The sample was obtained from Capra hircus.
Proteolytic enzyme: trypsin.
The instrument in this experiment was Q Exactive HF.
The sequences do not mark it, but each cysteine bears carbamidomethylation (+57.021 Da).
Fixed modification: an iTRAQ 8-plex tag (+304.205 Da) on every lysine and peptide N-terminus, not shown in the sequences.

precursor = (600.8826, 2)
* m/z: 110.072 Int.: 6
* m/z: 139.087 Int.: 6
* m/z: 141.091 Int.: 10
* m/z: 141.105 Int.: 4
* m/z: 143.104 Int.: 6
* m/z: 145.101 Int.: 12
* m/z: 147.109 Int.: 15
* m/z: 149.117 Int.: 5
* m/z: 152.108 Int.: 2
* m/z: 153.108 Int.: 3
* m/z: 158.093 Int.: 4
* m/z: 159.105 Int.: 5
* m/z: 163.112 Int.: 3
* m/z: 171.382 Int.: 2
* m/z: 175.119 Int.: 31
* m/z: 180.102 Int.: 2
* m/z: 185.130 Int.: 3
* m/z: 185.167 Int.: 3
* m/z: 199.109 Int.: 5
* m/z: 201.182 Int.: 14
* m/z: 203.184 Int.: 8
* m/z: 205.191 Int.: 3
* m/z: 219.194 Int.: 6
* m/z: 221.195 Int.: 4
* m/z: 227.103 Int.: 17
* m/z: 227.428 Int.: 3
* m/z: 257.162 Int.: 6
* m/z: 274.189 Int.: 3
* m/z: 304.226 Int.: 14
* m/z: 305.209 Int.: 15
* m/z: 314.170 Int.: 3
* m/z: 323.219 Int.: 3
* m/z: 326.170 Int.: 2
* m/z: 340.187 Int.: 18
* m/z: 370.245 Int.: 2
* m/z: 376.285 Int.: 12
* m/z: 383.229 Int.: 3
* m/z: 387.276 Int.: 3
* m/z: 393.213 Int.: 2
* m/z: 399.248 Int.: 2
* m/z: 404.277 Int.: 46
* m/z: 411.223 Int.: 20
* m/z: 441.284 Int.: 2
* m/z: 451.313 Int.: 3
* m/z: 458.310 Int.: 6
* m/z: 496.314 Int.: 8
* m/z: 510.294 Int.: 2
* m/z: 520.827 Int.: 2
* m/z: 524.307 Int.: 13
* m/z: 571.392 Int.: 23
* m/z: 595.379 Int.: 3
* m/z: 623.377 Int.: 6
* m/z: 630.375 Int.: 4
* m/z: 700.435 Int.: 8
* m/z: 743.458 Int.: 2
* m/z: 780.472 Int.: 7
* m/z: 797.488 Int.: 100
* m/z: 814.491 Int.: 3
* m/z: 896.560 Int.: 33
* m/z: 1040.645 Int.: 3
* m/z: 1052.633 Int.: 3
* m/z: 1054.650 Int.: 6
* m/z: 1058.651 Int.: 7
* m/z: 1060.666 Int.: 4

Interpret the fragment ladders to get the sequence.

Given a precursor m/z of 600.8826 and a charge of 2+, the neutral mass equals 1199.751 Da.

y ladder (C-terminus first), start = water + proton (19.018):
y1 175.119: +156.101 = R
y2 274.189: +99.070 = V
y3 387.276: +113.087 = L/I
y4 458.310: +71.034 = A
y5 571.392: +113.082 = L/I
y6 700.435: +129.043 = E
y7 797.488: +97.053 = P
Whole peptide (MH+) minus the last y ion: 403.27 = V with the terminal +304.21

b-ion series, N-terminus onward, starting at 1.007 (a proton):
b1 404.277: +403.270 = V with the terminal +304.21
b3 630.375: +226.098 = a mass that would fit E + P
b4 743.458: +113.083 = L/I
b5 814.491: +71.033 = A
From the end of the b ladder to the whole peptide (MH+, less water): 368.26 = an unresolved gap

VPELALVR, calculated mass 1199.754 Da, is the peptide that was matched. Note that the steps do not separate L from I.

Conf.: 99%
Fragment assignments: y1 175.12, y2 274.19, y3 387.28, y4 458.31, y5 571.39, y6 700.44, y7 797.49, y7^2 399.25, b1 404.28, b3 630.38, b4 743.46, b5 814.49, y1-NH3 158.09, y2-NH3 257.16, y3-NH3 370.25, y4-NH3 441.28, y7-NH3 780.47, a1 376.29, internal LA 185.13, internal PE-CO 199.11, internal PE 227.10, internal ELA 314.17, internal PEL 340.19, internal PELA 411.22, internal PELAL 524.31, internal PELALV 623.38